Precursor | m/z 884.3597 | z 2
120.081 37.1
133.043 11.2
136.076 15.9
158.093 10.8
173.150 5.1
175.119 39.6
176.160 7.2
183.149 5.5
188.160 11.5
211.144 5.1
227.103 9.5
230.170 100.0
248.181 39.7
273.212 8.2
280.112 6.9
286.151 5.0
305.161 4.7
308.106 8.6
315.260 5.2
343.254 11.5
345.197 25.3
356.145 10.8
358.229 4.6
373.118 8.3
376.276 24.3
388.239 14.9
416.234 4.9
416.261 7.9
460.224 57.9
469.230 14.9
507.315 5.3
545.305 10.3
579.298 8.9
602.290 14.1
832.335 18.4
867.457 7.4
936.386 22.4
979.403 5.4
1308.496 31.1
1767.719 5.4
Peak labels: 175.119 is y1, 936.386 is y6, 1308.496 is y9, 345.197 is b1, 460.224 is b2, 832.335 is b5, 979.403 is b6, 158.093 is y1-NH3, 305.161 is y2-NH3, 1767.719 is precursor, 373.118 is internal DPC(cam), 120.081 is F immonium, 133.043 is C(cam) immonium, 230.170 is intact tag
Candidate: (tmt)-DDPC(cam)DFC(cam)FC(cam)FR 0.99
PTMs: a TMT 6/10/11-plex tag on the N-terminus, carbamidomethylation on C4, carbamidomethylation on C7 and carbamidomethylation on C9
Chemical formula: C73[13C]4H107N18[15N]O23S3
Mass error: -0.3 ppm
Share of listed intensity explained: 58%
Cleavages seen: 5 of 10
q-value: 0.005

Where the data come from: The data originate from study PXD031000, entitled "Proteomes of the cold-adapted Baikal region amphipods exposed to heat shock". Sample conditions: organism: Eulimnogammarus cyaneus; material: whole body; mixed conditions: heat shock (24.6 °C, 24 h), control 6 °C before and after exposition, pooled reference. The digestion used trypsin. The experiment used Q Exactive as its mass spectrometer. Processing: isotope clusters collapsed and converted to charge 1; other peaks left as measured.